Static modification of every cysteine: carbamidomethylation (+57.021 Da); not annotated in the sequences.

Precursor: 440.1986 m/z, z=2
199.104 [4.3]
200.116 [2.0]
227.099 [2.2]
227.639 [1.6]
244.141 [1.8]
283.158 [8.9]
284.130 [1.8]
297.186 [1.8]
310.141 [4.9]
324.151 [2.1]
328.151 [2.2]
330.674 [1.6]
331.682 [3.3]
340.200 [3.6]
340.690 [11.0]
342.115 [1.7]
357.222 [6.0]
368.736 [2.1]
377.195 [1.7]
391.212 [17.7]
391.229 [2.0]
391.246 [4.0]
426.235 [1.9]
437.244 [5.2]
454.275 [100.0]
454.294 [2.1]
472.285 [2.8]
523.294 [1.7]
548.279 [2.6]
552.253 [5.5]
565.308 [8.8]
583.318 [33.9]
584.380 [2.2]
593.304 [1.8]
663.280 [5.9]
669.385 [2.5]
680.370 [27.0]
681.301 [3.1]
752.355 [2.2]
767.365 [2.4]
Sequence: TPEPLS(+79.97)R [confident]
Modifications: phosphorylation on S6; Monoisotopic mass: 878.3899 Da; Precursor error: -8.2 ppm; Explained intensity: 74%; Backbone bonds with an ion: 3 of 6; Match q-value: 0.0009; From protein: Protein HID1 (HID1, Q8IV36); Residues: 584-590; Neutral mass: 878.383 Da; Order not fixed by the main ion series: T1-P2, P4-L5, S6-R7
Peak annotations:
y2 342.12
y4 552.25
y5 681.30
b3 328.15
y2-H3PO4 244.14
y3-H3PO4 357.22
y4-H3PO4 454.28
y4-H3PO4++ 227.64
y5-H3PO4 583.32
y5-H2O 663.28
y6-H3PO4 680.37
y6-H3PO4++ 340.69
b3-H2O 310.14
precursor-H3PO4++ 391.21

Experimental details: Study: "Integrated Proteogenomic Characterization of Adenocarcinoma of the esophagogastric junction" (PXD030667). This one is from Homo sapiens. Digestion enzyme: trypsin. Measurements were performed with autoflex as the instrument.